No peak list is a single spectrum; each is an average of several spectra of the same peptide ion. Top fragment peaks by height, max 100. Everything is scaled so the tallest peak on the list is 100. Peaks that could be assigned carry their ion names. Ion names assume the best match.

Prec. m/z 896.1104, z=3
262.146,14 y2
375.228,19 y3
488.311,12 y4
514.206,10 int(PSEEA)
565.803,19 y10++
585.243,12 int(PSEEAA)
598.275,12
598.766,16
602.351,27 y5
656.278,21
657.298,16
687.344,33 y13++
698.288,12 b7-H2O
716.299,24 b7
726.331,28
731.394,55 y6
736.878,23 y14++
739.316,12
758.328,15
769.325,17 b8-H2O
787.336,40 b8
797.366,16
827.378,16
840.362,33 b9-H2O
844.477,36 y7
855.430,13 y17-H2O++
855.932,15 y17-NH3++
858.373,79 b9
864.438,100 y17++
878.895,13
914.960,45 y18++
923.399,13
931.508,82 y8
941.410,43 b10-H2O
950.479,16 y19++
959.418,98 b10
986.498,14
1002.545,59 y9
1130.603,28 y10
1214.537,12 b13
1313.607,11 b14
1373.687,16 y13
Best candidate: TTPSEEAAATPSAVN[Deamidated]GAQASLENLLSR
How sure: 99%
Share of listed intensity explained: 84%
Residues whose order the peaks leave open: T1-A7, P11-A13, N15-A17, S26-R27

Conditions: The sample was sourced from Zea mays. Precursor fragmentation: CID.